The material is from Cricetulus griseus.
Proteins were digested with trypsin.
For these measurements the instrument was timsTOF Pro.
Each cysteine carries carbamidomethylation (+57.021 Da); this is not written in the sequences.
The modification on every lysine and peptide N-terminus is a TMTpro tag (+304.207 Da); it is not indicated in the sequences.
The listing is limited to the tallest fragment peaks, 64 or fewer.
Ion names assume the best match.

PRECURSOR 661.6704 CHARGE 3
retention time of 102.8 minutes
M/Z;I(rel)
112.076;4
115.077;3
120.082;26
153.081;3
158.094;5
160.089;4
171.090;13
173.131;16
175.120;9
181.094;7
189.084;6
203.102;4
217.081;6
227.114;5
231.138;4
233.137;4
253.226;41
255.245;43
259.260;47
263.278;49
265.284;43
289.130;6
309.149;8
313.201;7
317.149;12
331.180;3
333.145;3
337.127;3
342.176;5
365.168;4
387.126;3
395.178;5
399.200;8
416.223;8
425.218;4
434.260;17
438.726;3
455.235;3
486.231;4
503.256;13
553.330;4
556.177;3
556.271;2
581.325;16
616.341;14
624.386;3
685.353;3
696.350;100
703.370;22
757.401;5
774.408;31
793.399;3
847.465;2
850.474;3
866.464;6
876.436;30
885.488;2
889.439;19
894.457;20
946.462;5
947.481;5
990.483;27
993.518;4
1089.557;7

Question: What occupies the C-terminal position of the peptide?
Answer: Arginine, R.

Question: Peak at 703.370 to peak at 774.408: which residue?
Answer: Observed 71.038, residue mass 71.037, matched to alanine (A).

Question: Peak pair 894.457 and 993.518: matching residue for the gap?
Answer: Here the gap is 99.061, a match for valine (V) with its residue mass of 99.068.

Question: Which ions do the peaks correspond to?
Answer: 175.120 y1, 416.223 y4, 503.256 y5, 616.341 y6, 703.370 y7, 774.408 y8, 889.439 y9, 990.483 y10, 1089.557 y11, 434.260 b1, 581.325 b2, 696.350 b3, 793.399 b4, 894.457 b5, 993.518 b6, 158.094 y1-NH3, 342.176 y3-NH3, 399.200 y4-NH3, 486.231 y5-NH3, 685.353 y7-H2O, 876.436 b5-H2O, 553.330 a2, 217.081 TD internal, 120.082 F immonium

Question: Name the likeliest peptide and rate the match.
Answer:
1) EFDPTVTDASLSGPSR: confident, 99%